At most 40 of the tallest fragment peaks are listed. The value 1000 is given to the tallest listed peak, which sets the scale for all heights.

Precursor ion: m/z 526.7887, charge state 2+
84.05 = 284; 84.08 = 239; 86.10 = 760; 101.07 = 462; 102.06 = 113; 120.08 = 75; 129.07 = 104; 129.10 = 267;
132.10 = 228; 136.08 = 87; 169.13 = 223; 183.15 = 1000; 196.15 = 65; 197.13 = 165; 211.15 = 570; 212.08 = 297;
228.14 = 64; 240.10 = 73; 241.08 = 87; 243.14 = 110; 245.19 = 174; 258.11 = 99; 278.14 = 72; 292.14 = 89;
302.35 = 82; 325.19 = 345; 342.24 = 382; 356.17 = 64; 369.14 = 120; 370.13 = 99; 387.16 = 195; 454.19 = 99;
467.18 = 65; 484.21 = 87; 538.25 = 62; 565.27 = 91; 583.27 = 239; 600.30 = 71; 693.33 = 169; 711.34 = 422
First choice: QEEPVQPLL (almost certain, 99%)
Modifications: none
Calculated mass: 1051.5550 Da
Precursor mass error: +7.5 ppm
Backbone bonds with an ion: 7 of 8
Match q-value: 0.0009
From protein: Probable RNA polymerase II nuclear localization protein SLC7A6OS (SLC7A6OS, Q96CW6)
Order taken from the database: Q1-E2
Assigned peaks:
- y1 +L, 132.10
- y2 +L, 245.19
- y3 +P, 342.24
- b2 +QE, 258.11
- b3 +E, 387.16
- b4 +P, 484.21
- b5 +V, 583.27
- b6 +Q, 711.34
- b2-H2O, 240.10
- b2-NH3, 241.08
- b3-H2O, 369.14
- b3-NH3, 370.13
- b4-NH3, 467.18
- b5-H2O, 565.27
- b6-H2O, 693.33
- a1, 101.07
- int PV-CO, 169.13
- int PL-CO, 183.15
- int PV, 197.13
- int PL, 211.15
- int VQ, 228.14
- int PVQ, 325.19
- imm E-H2O, 84.05
- imm L/I, 86.10
- imm E, 102.06

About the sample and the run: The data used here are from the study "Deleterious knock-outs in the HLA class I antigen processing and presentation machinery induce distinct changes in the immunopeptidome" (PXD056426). Sample: Homo sapiens. No protease was added before measurement. Spectra were acquired by HCD fragmentation; the instrument was Q Exactive HF.